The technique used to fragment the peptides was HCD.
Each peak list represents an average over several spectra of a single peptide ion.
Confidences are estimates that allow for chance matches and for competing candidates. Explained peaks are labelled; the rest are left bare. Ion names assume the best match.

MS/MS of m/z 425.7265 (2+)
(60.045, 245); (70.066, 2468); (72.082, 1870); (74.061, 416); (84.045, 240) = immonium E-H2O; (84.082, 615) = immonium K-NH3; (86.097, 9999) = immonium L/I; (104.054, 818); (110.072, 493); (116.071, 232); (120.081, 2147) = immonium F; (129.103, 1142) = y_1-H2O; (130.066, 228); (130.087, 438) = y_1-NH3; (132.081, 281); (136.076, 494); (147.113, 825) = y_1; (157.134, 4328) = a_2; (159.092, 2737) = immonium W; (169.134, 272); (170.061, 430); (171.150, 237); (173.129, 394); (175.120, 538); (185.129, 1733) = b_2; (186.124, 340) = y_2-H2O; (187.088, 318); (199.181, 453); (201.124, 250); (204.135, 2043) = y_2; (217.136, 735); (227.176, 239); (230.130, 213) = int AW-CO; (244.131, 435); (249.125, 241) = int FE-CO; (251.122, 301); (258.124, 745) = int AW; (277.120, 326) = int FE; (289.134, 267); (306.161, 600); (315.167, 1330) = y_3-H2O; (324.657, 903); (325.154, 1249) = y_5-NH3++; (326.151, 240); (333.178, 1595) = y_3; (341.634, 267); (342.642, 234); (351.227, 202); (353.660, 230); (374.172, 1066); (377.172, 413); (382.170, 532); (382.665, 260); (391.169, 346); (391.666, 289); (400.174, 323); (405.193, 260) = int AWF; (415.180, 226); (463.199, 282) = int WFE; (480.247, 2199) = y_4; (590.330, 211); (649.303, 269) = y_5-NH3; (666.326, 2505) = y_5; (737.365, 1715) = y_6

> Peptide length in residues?
7 residues.

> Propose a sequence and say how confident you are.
{"LAWFEGK": 0.99}